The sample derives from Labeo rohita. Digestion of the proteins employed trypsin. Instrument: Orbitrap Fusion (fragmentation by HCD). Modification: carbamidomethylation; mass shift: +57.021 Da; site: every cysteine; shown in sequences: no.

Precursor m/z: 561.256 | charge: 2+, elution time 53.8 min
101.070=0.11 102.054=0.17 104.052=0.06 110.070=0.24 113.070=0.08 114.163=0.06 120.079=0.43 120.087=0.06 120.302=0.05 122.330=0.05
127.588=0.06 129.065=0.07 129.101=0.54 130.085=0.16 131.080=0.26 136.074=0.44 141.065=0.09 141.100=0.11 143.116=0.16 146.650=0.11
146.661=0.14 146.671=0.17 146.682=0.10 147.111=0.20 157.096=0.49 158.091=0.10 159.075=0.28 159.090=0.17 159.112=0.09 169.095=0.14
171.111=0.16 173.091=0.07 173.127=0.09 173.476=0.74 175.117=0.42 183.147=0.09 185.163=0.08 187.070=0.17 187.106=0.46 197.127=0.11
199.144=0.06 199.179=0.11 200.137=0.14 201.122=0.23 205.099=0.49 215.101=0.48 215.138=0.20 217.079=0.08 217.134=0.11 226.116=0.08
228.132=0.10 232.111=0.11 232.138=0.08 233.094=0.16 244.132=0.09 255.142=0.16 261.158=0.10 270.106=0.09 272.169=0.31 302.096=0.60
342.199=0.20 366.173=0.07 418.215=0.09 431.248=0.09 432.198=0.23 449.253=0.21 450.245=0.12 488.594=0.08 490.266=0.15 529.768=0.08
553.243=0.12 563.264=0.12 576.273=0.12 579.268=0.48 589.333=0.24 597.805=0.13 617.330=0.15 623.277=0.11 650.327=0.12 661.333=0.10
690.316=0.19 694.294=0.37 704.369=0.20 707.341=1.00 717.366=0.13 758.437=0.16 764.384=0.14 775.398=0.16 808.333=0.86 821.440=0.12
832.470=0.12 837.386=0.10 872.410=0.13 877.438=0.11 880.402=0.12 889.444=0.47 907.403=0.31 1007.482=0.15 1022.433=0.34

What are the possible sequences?
VDVNDFCPR
Conf.: 0.99

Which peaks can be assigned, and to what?
120.079 = immonium F; 158.091 = y1-NH3+; 175.117 = y1+; 187.106 = a2+; 215.101 = b2+; 255.142 = y2-NH3+; 272.169 = y2+; 432.198 = y3+; 579.268 = y4+; 694.294 = y5+; 808.333 = y6+; 907.403 = y7+; 1022.433 = y8+

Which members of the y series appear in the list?
y1, y2, y3, y4, y5, y6, y7 and y8.

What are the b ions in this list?
b2.

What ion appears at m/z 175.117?
m/z 175.117 represents y1+, namely the last residue (R), charge 1+.

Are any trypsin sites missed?
No missed sites.